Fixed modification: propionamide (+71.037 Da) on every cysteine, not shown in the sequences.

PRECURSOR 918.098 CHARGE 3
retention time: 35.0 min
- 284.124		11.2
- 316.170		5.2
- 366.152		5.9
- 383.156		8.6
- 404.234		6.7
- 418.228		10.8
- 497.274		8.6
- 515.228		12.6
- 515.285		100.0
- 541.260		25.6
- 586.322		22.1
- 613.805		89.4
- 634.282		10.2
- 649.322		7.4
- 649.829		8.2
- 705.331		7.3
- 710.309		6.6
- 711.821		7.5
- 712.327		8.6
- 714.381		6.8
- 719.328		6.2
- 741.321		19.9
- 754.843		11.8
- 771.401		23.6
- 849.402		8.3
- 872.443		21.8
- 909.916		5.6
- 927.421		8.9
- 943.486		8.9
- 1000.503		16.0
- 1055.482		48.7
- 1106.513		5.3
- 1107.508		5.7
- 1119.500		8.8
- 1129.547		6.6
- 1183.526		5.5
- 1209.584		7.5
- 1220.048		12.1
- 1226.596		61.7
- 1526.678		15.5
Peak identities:
284.124  PEG internal
418.228  y4
497.274  y5-18
515.228  PAM[Oxidation]AQ internal
515.285  y5
541.260  b6
586.322  y6
613.805  y13^2
649.322  y14^2
649.829  y14^2 iso1
714.381  y7
771.401  y8
849.402  y18^2
872.443  y9
927.421  b10
943.486  y10
1000.503  y11
1055.482  b11
1106.513  y23^2
1129.547  y12
1209.584  y13-17
1226.596  y13
1526.678  b16
Top candidate: AAATPEPAM[Oxidation]AQPDSTAPEGATGQAPPSSK (99%)
Monoisotopic mass: 2751.2658 Da; Protein match: CaM kinase-like vesicle-associated protein (CAMKV, Q8NCB2); Location: 456-484; Precursor neutral mass: 2751.272 Da; Residues whose order the peaks leave open: A1-E6, P7-A10, P12-T15, P26-K29

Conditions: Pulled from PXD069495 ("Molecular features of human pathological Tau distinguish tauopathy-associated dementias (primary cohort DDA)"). Sample organism: Homo sapiens. Conditions of this sample: material: cerebral cortex; clinical group: chronic traumatic encephalopathy; extract: sarkosyl-insoluble fraction. Cleavage enzyme: trypsin. The instrument used was timsTOF Pro.